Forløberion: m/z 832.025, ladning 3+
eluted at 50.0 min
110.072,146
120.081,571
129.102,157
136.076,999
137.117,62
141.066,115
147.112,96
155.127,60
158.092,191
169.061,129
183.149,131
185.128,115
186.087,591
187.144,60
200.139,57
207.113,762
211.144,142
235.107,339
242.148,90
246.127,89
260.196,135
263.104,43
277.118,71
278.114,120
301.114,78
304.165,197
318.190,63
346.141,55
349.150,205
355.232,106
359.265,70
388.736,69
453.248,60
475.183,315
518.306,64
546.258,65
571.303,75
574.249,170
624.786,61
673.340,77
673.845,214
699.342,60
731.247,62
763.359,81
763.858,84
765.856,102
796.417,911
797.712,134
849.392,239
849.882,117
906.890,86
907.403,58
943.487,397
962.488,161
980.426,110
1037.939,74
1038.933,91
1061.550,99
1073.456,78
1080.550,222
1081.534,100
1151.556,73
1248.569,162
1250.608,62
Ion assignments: 185.128 is y1 +R[+10.0083]; 242.148 is y2 +G; 355.232 is y3 +L; 571.303 is y5 +SE; 796.417 is y7 +PQ; 943.487 is y8 +F; 1080.550 is y9 +H; 763.359 is y13^2; 849.392 is y15^2 +GD; 906.890 is y16^2 +D; 980.426 is y17^2 +F; 1037.939 is y18^2 +D; 1073.456 is y19^2 +A; 235.107 is b2 +AY; 349.150 is b3 +N; 207.113 is a2; 158.092 is int. NA-CO; 186.087 is int. NA; 263.104 is int. DF; 278.114 is int. YN; 301.114 is int. NAD; 110.072 is immonium H; 120.081 is immonium F; 136.076 is immonium Y; 763.858 is y13^2 isotope
Peptide call: AYNADFDGDEMNAHFPQSELGR[+10.0083] - 99%
PTMs: a heavy SILAC label on R22
Theoretical neutral mass: 2493.0531 Da
Explained intensity: 62%
Bond coverage: 14 of 21
Neutral mass: 2493.053 Da
Residues the ladder does not order: A1-Y2, G8-D9, E10-A13, P16-Q17, S18-E19

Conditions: The sample was sourced from Homo sapiens. Conditions of this sample: strain: HEK293T; material: nuclear extract pull-down; extract: mononucleosome pull-down, in-gel digest; bait: H2AK119ub1 mononucleosome and unmodified H2A mononucleosome mixed. The protease used was trypsin. Measured on Q Exactive (HCD).